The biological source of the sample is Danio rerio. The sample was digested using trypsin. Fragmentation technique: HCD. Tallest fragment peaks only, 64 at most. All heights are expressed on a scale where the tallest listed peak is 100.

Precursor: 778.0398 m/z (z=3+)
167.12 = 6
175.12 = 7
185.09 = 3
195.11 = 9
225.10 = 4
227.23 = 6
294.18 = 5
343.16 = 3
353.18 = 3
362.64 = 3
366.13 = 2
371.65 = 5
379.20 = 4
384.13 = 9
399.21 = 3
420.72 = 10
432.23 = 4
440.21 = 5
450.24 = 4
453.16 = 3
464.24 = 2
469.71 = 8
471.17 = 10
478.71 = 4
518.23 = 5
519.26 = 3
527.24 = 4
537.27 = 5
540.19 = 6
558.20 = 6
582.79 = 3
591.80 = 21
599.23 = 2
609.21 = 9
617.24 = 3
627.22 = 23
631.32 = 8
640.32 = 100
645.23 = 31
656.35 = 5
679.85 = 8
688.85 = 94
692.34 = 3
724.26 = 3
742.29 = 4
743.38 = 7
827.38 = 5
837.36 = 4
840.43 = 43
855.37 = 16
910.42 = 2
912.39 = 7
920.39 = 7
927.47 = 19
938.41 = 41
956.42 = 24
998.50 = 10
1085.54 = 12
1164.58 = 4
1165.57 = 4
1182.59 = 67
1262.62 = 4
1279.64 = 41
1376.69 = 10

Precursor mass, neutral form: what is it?
2331.098 Da, from (m/z − 1.00728) × 3.

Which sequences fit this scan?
{"MDHSSSPLTPPPSASPSGSLSHR": 0.99}

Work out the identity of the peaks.
175.12: y1, 399.21: y3, 656.35: y6, 743.38: y7, 840.43: y8, 420.72: y8++, 927.47: y9, 464.24: y9++, 998.50: y10, 1085.54: y11, 1182.59: y12, 591.80: y12++, 1279.64: y13, 640.32: y13++, 1376.69: y14, 688.85: y14++, 384.13: b3, 471.17: b4, 558.20: b5, 645.23: b6, 742.29: b7, 371.65: b7++, 855.37: b8, 956.42: b9, 478.71: b9++, 527.24: b10++, 1164.58: y12-H2O, 1165.57: y12-NH3, 582.79: y12-H2O++, 1262.62: y13-NH3, 631.32: y13-H2O++, 679.85: y14-H2O++, 366.13: b3-H2O, 453.16: b4-H2O, 540.19: b5-H2O, 627.22: b6-H2O, 362.64: b7-H2O++, 837.36: b8-H2O, 938.41: b9-H2O, 469.71: b9-H2O++, 518.23: b10-H2O++, 617.24: a6, 827.38: a8, 167.12: internal PP-CO, 185.09: internal SP, 195.11: internal PP, 225.10: internal HS, 343.16: internal PSAS, 353.18: internal PPSA, 379.20: internal PPPS, 440.21: internal PPSAS, 450.24: internal PPPSA, 537.27: internal PPPSAS

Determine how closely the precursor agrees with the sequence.
Theoretical m/z = 778.0377, thus error = +2.7 ppm.

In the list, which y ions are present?
y1, y3, y6, y7, y8, y9, y10, y11, y12, y13 and y14.

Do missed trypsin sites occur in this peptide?
No site was missed.